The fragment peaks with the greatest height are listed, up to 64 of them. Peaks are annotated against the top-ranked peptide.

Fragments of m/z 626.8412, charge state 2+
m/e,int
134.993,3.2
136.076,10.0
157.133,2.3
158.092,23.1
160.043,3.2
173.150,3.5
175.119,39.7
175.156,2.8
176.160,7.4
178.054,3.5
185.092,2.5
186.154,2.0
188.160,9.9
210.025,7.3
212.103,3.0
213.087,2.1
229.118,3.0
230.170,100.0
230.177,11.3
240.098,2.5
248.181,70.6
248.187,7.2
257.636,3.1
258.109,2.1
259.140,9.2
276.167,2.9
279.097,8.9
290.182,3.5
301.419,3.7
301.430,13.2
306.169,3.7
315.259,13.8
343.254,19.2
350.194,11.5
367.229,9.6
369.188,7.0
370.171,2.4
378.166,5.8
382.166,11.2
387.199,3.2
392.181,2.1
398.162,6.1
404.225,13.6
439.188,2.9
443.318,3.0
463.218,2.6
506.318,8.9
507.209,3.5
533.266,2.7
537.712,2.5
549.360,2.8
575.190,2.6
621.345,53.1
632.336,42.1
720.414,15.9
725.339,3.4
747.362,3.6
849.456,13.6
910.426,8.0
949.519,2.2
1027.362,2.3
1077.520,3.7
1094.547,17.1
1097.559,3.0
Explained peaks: 230.170 intact tag, 621.345 b3, 632.336 y5, 175.119 y1, 158.092 y1-NH3, 343.254 b1, 720.414 b4, 315.259 a1, 849.456 b5, 404.225 y3, 136.076 imm(Y), 259.140 y2-NH3, 279.097 int(YD), 506.318 b2, 910.426 y7, 378.166 int(YDV), 747.362 y6, 507.209 int(YDVE), 387.199 y3-NH3, 229.118 int(VE), 276.167 y2, 533.266 y4, 240.098 int(EQ-H2O), 258.109 int(EQ)
Sequences that fit: {"[TMT6plex]-IYDVEQTR": 0.99}
Modified residues: a TMT 6/10/11-plex tag on the N-terminus
Formula: C52[13C]4H90N13[15N]O18
Theoretical neutral mass: 1251.6662 Da
Precursor error: +1.3 ppm
Matched intensity: 60%
Backbone bonds with an ion: 7 of 7
From protein: Ras GTPase-activating-like protein IQGAP2 (Iqgap2, Q3UQ44)

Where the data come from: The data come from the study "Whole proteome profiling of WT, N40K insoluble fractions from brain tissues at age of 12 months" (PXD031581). Species sampled: Mus musculus. Experimental condition: run type: fraction series; material: hippocampus; time: 12 months of age; extract: RIPA-insoluble fraction (8 M urea, 2% SDS); tmt mix: wild type and N40K transgenic; fraction: 36. Enzymatic digestion was performed using trypsin. Mass spectrometer Q Exactive HF, fragmentation HCD.